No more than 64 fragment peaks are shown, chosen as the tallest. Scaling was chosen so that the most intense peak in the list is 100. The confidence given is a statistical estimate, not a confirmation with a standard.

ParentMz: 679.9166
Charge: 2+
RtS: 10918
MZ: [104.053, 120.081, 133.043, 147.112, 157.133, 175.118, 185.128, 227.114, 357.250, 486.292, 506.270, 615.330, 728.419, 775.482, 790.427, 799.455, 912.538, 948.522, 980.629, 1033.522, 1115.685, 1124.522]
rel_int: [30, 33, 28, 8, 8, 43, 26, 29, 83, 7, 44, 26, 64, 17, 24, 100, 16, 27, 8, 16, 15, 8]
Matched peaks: 175.118 (y1) | 775.482 (y7) | 1115.685 (y10) | 980.629 (b9) | 227.114 (b2-NH3) | 120.081 (immonium F)
Matches: {"SRLQVAVLIFGR": 0.45, "SRIQVAVLIFGR": 0.45}
Observed mass: 1357.819 Da

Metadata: The specimen is from Pseudomonas putida KT2440. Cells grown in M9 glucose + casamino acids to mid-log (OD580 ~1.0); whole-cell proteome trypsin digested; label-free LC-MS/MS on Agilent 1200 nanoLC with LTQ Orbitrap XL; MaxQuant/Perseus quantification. Recorded for this sample: strain: PaW85 (KT2440 isogenic); material: whole cells; genotype: wild type; medium: M9 glucose + casamino acids; time: mid-log phase. The digest was prepared with trypsin. The mass spectrometer was LTQ Orbitrap XL.